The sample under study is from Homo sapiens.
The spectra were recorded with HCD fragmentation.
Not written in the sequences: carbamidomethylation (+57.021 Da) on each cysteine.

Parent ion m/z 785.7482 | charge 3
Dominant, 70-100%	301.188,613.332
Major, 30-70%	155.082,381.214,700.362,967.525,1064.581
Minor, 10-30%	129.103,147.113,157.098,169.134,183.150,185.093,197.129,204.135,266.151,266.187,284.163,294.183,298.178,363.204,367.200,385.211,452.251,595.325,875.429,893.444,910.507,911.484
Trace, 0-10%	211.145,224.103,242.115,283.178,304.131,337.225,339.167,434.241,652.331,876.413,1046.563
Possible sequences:
  SPVTPSTPGSPPVSPGPLSPGGTPGK (0.90)
Formula: C104H167N27O35
Monoisotopic mass: 2354.2118 Da
Matched intensity: 89%
Cleavages seen: 11 of 25
Source protein: RELT-like protein 1 (RELL1, Q8IUW5)
Residues: 148-173
Species: Homo sapiens
Stretches of unproven order: S1-P2, P5-S14, P17-L18, P20-T23
Peak annotations:
  147.113 y1
  204.135 y2
  301.188 y3
  613.332 y7
  700.362 y8
  910.507 y10
  967.525 y11
  1064.581 y12
  185.093 b2
  284.163 b3
  385.211 b4
  129.103 y1-H2O
  283.178 y3-H2O
  595.325 y7-H2O
  1046.563 y12-H2O
  266.151 b3-H2O
  367.200 b4-H2O
  652.331 b7-H2O
  893.444 b10-H2O
  157.098 a2
  155.082 int(PG)
  169.134 int(PV-CO)
  183.150 int(PL-CO)
  197.129 int(PV)
  211.145 int(PL)
  224.103 int(PGS-H2O)
  242.115 int(PGS)
  294.183 int(PPV)
  298.178 int(PVT)
  339.167 int(PGSP)
  381.214 int(SPPV)
  452.251 int(PGPLS)